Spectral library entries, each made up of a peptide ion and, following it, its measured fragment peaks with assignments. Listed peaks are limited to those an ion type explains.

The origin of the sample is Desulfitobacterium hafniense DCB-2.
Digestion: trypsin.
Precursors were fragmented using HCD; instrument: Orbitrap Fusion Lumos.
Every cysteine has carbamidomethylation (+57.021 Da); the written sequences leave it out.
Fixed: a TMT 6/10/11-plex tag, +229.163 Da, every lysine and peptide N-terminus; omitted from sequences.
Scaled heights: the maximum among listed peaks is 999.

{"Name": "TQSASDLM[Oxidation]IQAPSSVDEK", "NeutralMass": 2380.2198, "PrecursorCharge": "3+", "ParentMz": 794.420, "ms2": [[157.098, 36, "int. PS-28"], [167.083, 25, "int. PS-18"], [185.093, 35, "int. PS"], [200.104, 20, "int. QA"], [203.068, 17, "int. SD"], [230.172, 168, "whole tag"], [233.133, 44, "int. LM[Oxidation]-28"], [242.152, 38, "int. IQ"], [254.115, 56, "int. PSS-18"], [261.129, 21, "int. LM[Oxidation]"], [272.126, 27, "int. PSS"], [331.220, 35, "b(1)"], [376.279, 138, "y(1)"], [389.188, 17, "int. M[Oxidation]IQ"], [459.280, 76, "b(2)"], [487.311, 30, "y(2)-18"], [495.773, 22, "y(7)(2+)"], [505.323, 272, "y(2)"], [518.318, 18, "a(3)"], [528.303, 35, "b(3)-18"], [546.313, 106, "b(3)"], [589.356, 26, "a(4)"], [599.340, 21, "b(4)-18"], [617.350, 123, "b(4)"], [620.350, 228, "y(3)"], [704.383, 74, "b(5)"], [719.420, 67, "y(4)"], [801.401, 38, "b(6)-18"], [806.452, 103, "y(5)"], [819.411, 999, "b(6)"], [875.473, 21, "y(6)-18"], [893.485, 126, "y(6)"], [904.500, 35, "a(7)"], [914.484, 19, "b(7)-18"], [932.496, 426, "b(7)"], [972.528, 46, "y(7)-18"], [990.538, 476, "y(7)"], [1015.534, 175, "b(8)-64"], [1061.576, 107, "y(8)"], [1079.532, 268, "b(8)"], [1128.619, 40, "b(9)-64"], [1172.609, 34, "y(9)-17"], [1192.617, 39, "b(9)"], [1256.678, 32, "b(10)-64"]]}
Reliability: confident

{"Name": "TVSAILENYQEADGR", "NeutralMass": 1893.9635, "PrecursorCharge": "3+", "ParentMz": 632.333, "ms2": [[102.056, 48, "E immonium"], [136.077, 203, "Y immonium"], [158.094, 59, "y(1)-17"], [175.121, 58, "y(1)"], [215.116, 47, "y(2)-17"], [215.141, 40, "int. LE-28"], [226.084, 44, "int. EN-18"], [230.172, 52, "whole tag"], [232.143, 532, "y(2)"], [243.136, 68, "int. LE"], [244.095, 35, "int. EN"], [258.111, 25, "int. QE"], [292.132, 36, "int. YQ"], [330.143, 31, "y(3)-17"], [331.221, 79, "b(1)"], [347.171, 63, "y(3)"], [401.181, 19, "y(4)-17"], [402.296, 26, "a(2)"], [418.208, 138, "y(4)"], [430.291, 108, "b(2)"], [489.328, 24, "a(3)"], [499.313, 90, "b(3)-18"], [517.323, 336, "b(3)"], [529.241, 43, "y(5)-18"], [547.252, 189, "y(5)"], [560.366, 156, "a(4)"], [570.351, 140, "b(4)-18"], [588.361, 999, "b(4)"], [657.301, 40, "y(6)-18"], [658.285, 107, "y(6)-17"], [673.451, 108, "a(5)"], [675.311, 177, "y(6)"], [701.446, 820, "b(5)"], [814.531, 178, "b(6)"], [838.376, 153, "y(7)"], [935.393, 68, "y(8)-17"], [943.574, 105, "b(7)"], [952.419, 169, "y(8)"], [1057.618, 47, "b(8)"], [1063.453, 36, "y(9)-18"], [1064.440, 87, "y(9)-17"], [1081.463, 118, "y(9)"], [1177.522, 28, "y(10)-17"], [1194.548, 41, "y(10)"]]}
Reliability: confident

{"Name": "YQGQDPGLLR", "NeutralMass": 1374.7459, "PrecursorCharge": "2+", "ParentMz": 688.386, "ms2": [[136.077, 31, "Y immonium"], [155.083, 69, "int. PG"], [158.094, 29, "y(1)-17"], [175.120, 163, "y(1)"], [230.172, 210, "whole tag"], [268.168, 122, "int. PGL"], [270.111, 11, "int. DPG"], [271.179, 50, "y(2)-17"], [288.205, 17, "y(2)"], [365.242, 64, "a(1)"], [381.253, 34, "int. PGLL"], [384.264, 10, "y(3)-17"], [393.237, 115, "b(1)"], [441.286, 13, "y(4)-17"], [458.312, 11, "y(4)"], [493.302, 21, "a(2)"], [521.297, 70, "b(2)"], [538.339, 91, "y(5)-17"], [555.365, 999, "y(5)"], [578.319, 39, "b(3)"], [653.367, 10, "y(6)-17"], [678.382, 36, "a(4)"], [706.378, 75, "b(4)"], [804.378, 27, "b(5)-17"], [821.405, 482, "b(5)"], [855.474, 17, "y(8)"], [947.484, 11, "a(7)"], [975.480, 85, "b(7)"], [983.533, 17, "y(9)"], [1060.569, 27, "a(8)"], [1088.565, 29, "b(8)"]]}
Reliability: confident